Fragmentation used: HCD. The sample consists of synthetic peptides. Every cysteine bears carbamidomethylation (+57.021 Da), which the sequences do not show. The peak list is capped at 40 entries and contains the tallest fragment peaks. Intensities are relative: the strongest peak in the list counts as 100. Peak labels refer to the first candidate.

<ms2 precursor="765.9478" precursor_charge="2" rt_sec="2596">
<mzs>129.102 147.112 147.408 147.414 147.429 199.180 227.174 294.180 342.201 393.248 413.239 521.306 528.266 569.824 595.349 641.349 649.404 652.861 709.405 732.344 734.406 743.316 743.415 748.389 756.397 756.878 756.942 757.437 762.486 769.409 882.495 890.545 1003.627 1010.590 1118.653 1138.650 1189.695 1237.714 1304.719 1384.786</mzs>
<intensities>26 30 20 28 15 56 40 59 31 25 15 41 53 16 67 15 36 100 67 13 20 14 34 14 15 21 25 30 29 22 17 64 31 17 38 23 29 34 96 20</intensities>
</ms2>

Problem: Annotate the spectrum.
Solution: 129.102 y1-H2O, 147.112 y1, 199.180 a2, 227.174 b2, 294.180 y2, 342.201 b3, 393.248 y3, 413.239 b4, 521.306 y4, 528.266 b5, 569.824 b10++, 595.349 y10++, 641.349 b6, 649.404 y5, 652.861 y11++, 709.405 y12++, 756.942 prec-H2O++, 757.437 prec-NH3++, 762.486 y6, 769.409 b7, 882.495 b8, 890.545 y7, 1003.627 y8, 1010.590 b9, 1118.653 y9, 1138.650 b10, 1189.695 y10, 1237.714 b11, 1304.719 y11, 1384.786 b12

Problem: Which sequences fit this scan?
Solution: ILDADIQLKQVFK - very strong